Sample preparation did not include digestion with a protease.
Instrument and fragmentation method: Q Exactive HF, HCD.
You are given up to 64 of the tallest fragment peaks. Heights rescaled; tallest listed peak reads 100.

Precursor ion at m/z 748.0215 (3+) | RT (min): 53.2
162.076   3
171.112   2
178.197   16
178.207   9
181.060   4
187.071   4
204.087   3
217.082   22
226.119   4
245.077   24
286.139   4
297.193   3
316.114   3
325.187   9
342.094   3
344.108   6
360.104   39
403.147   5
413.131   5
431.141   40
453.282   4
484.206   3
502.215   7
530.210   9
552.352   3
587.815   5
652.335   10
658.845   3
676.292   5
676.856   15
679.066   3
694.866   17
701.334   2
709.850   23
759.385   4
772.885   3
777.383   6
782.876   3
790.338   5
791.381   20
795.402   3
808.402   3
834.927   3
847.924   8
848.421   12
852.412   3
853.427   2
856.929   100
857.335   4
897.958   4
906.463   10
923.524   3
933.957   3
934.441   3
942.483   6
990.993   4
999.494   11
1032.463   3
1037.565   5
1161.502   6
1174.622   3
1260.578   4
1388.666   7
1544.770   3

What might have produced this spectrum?
DEDAVPAGVKVEELNHEDYL
Estimated confidence: 0.99

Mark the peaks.
171.112 = int. AV, 187.071 = int. DA, 217.082 = a2, 226.119 = int. PAG, 245.077 = b2, 286.139 = int. DAV, 316.114 = int. EDA, 325.187 = int. VPAG, 342.094 = b3-H2O, 360.104 = b3, 403.147 = a4, 413.131 = b4-H2O, 431.141 = b4, 453.282 = int. PAGVK, 502.215 = a5, 530.210 = b5, 552.352 = int. PAGVKV, 676.292 = y5, 772.885 = y13++, 790.338 = y6, 808.402 = y14++, 847.924 = y15-H2O++, 848.421 = y15-NH3++, 852.412 = b16++, 856.929 = y15++, 897.958 = y16-NH3++, 906.463 = y16++, 999.494 = y18++, 1032.463 = y8, 1161.502 = y9, 1260.578 = y10, 1388.666 = y11, 1544.770 = y13

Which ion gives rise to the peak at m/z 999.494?
The peak at m/z 999.494 comes from y18++, that is, the last 18 residues (DAVPAGVKVEELNHEDYL), charge 2+.

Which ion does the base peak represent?
Assignment for m/z 856.929: y15++, i.e. the last 15 residues (PAGVKVEELNHEDYL), charge 2+.

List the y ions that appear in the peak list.
y5, y6, y8, y9, y10, y11, y13, y14, y15, y16 and y18.

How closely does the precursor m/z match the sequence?
The computed m/z is 748.0219; the error is therefore -0.5 ppm.